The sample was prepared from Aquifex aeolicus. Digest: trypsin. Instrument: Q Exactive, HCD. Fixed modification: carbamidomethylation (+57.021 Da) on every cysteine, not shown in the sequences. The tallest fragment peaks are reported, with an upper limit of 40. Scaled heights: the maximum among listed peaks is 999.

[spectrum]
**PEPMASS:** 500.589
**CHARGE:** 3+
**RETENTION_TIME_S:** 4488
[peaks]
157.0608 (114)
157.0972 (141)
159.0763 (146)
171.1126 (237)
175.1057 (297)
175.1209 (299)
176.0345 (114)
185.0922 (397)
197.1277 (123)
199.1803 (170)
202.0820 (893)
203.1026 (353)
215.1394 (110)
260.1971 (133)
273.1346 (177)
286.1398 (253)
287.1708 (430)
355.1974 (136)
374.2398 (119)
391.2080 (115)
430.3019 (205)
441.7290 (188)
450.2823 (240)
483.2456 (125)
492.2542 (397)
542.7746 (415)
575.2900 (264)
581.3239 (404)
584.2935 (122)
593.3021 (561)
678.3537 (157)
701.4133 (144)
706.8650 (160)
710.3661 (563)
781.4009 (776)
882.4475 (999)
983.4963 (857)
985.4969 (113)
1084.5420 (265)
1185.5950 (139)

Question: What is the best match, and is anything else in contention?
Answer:
- SGGLTTTTAEMFKR - 99%

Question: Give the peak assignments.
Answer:
m/z 171.11: int. GL
m/z 175.12: y1
m/z 185.09: int. TT-H2O
m/z 197.13: int. LT-H2O
m/z 202.08: b3
m/z 203.10: int. TT
m/z 215.14: int. LT
m/z 391.21: y6^2+
m/z 441.73: y7^2+
m/z 450.28: y3
m/z 483.25: y8-H2O^2+
m/z 492.25: y8^2+
m/z 542.77: y9^2+
m/z 581.32: y4
m/z 584.29: y10-H2O^2+
m/z 593.30: y10^2+
m/z 678.35: y12^2+
m/z 706.87: y13^2+
m/z 710.37: y5
m/z 781.40: y6
m/z 882.45: y7
m/z 983.50: y8
m/z 1084.54: y9
m/z 1185.60: y10

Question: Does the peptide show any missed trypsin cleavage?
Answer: n = 1; after K13.

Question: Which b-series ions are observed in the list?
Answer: b3.

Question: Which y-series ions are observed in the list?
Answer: y1, y3, y4, y5, y6, y7, y8, y9, y10, y12 and y13.